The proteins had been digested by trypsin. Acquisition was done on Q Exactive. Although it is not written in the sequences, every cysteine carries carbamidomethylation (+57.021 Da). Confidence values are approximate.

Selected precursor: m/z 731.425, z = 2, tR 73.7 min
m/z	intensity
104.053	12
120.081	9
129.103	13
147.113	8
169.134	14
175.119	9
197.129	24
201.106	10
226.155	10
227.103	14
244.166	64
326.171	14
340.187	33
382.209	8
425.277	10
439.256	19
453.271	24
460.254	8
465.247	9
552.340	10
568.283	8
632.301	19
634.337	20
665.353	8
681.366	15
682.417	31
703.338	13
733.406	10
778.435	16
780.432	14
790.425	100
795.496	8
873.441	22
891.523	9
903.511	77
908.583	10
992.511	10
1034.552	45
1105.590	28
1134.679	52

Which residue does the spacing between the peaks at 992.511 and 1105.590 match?
Observed 113.079, residue mass 113.084, matched to leucine or isoleucine (L/I).

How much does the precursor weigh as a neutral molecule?
M = (m/z − 1.00728) × 2 = 1460.835 Da.

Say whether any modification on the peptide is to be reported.
Negative.

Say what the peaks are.
147.113	y1
244.166	y2
682.417	y6
795.496	y7
908.583	y8
1134.679	y10
197.129	b2
780.432	b7
992.511	b9
1105.590	b10
129.103	y1-H2O
226.155	y2-H2O
169.134	a2
326.171	IPD internal
340.187	PEL internal
439.256	LIPD internal
453.271	PELI internal
568.283	PMPEL internal
665.353	PELIPD internal
681.366	PMPELI internal
104.053	imm M

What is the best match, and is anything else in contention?
VPMPELIPDLIPK 0.99
Probable co-eluting peptide: LGANAMLGVSMAVAR/2 at m/z 730.89, with y1 175.119, y6 634.337, y7 733.406, y8 790.425, y9 903.511, y10 1034.552